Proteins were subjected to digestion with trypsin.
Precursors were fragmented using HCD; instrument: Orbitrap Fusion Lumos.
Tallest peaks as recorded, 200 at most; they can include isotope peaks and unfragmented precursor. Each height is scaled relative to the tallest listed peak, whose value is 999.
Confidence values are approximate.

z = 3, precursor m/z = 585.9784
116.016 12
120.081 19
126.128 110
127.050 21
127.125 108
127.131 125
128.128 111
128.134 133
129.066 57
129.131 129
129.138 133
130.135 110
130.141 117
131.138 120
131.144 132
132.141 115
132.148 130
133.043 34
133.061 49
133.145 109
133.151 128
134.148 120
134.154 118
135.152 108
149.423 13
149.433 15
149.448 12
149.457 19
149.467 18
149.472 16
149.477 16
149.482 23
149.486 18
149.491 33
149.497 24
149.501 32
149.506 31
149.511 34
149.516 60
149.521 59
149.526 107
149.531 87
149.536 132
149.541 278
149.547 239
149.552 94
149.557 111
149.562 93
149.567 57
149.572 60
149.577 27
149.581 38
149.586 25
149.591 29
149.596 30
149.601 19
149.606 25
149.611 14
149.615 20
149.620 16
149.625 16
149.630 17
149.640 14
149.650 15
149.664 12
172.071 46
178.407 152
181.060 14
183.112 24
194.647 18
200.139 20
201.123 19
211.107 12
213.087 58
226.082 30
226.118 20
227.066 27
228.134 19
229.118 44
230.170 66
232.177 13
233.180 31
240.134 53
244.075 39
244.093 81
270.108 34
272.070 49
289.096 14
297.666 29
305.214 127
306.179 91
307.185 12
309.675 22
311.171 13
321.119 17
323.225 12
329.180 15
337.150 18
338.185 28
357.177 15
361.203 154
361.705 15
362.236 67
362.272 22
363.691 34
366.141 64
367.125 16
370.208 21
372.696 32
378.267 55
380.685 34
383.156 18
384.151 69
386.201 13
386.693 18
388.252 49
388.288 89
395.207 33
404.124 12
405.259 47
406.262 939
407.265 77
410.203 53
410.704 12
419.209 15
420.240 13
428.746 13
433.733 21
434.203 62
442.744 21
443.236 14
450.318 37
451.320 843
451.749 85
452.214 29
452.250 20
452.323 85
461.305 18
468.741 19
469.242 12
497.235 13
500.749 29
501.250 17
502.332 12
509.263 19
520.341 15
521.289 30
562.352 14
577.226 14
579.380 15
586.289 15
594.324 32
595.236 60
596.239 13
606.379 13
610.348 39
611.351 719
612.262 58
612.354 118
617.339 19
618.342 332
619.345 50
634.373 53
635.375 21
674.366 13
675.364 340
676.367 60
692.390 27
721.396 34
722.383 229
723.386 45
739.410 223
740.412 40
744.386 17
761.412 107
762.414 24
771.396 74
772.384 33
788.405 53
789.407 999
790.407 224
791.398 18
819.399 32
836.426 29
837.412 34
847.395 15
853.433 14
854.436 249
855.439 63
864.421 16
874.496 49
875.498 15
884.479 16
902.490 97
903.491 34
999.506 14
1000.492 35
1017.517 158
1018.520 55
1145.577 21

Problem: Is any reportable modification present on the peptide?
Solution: Yes; a TMTpro tag on the N-terminus, carbamidomethylation on C9 and a TMTpro tag on K10.

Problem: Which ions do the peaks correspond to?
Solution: y1 = 451.320; y2 = 611.351; y2^2+ = 306.179; y3 = 739.410; y3^2+ = 370.208; y4 = 854.436; b1 = 406.262; b3 = 618.342; b4 = 675.364; b5 = 789.407; b6 = 902.490; b7 = 1017.517; b8 = 1145.577; y2-NH3 = 594.324; y2-NH3^2+ = 297.666; y3-H2O = 721.396; y3-NH3 = 722.383; y4-H2O = 836.426; y4-NH3 = 837.412; y4-NH3^2+ = 419.209; b5-H2O = 771.396; b5-NH3 = 772.384; b6-H2O = 884.479; b7-H2O = 999.506; b7-NH3 = 1000.492; a1 = 378.267; a5 = 761.412; a6 = 874.496; internal GN = 172.071; internal NL-CO = 200.139; internal LD-CO = 201.123; internal PD = 213.087; internal NL = 228.134; internal LD = 229.118; internal DQ = 244.093; internal PDG = 270.108; internal QC[Carbamidomethyl] = 289.096; internal LDQ = 357.177; internal PDGN = 384.151; internal DQC[Carbamidomethyl] = 404.124; internal PDGNL = 497.235; internal PDGNLD = 612.262; C(cam) immonium = 133.043; whole tag = 305.214; tag reporter = 126.128; tag reporter = 127.125; tag reporter = 127.131; tag reporter = 128.128; tag reporter = 128.134; tag reporter = 129.131; tag reporter = 129.138; tag reporter = 130.135; tag reporter = 130.141; tag reporter = 131.138; tag reporter = 131.144; tag reporter = 132.141; tag reporter = 132.148; tag reporter = 133.145; tag reporter = 133.151; tag reporter = 134.148; tag reporter = 134.154; tag reporter = 135.152; b1 M+1 = 407.265; y2 M+1 = 612.354; b3 M+1 = 619.345; b4 M+1 = 676.367; y3-NH3 M+1 = 723.386; y3 M+1 = 740.412; a5 M+1 = 762.414; b5 M+1 = 790.407; y4 M+1 = 855.439; a6 M+1 = 875.498; b6 M+1 = 903.491; b7 M+1 = 1018.520

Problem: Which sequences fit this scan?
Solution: [TMTpro]-TPDGNLDQC[Carbamidomethyl]K[TMTpro]
Match probability: 99%
Alternative assignments: none

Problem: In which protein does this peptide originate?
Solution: High affinity cationic amino acid transporter 1 (SLC7A1, P30825), residues 620 to 629.

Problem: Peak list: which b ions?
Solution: b1, b3, b4, b5, b6, b7 and b8.